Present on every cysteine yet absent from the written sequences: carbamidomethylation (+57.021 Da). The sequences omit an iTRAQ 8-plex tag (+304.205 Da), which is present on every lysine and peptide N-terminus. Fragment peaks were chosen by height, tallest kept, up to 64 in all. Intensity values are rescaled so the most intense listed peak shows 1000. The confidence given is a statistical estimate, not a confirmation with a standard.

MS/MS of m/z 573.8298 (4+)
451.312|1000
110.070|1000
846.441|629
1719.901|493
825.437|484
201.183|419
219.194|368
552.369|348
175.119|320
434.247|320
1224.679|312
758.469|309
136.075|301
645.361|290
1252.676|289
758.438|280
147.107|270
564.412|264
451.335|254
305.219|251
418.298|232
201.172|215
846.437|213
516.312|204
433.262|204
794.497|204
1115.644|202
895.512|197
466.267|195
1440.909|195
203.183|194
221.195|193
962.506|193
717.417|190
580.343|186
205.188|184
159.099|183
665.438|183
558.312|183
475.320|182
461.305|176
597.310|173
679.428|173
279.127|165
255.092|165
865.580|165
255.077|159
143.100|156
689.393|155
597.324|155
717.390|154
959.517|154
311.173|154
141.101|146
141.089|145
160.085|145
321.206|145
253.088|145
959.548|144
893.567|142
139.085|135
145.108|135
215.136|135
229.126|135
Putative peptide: QFHEIVGHFVEITK
Est. probability: 0.99
PTMs: only the fixed ones; Theoretical neutral mass: 2291.2888 Da; Bond coverage: 11 of 13; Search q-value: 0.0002; From protein: Transcription factor Pur-alpha 1 (Ahy_A04g020325, A0A444ZHK3); Protein positions: 262-275
Peak labels:
110.070,imm H
451.312,y1
552.369,y2
558.312,b7++
580.343,b2
665.438,y3
689.393,a3
717.390,b3
794.497,y4
846.441,b4
893.567,y5
959.517,b5
1224.679,a8
1252.676,b8

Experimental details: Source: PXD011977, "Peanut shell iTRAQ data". Sample organism: Arachis hypogaea. Sample details: run type: fraction series; material: shell; extract: high-pH reversed-phase peptide fraction; itraq channels: mixed treatment conditions. The digestion used trypsin. The experiment used TripleTOF 5600 as its mass spectrometer.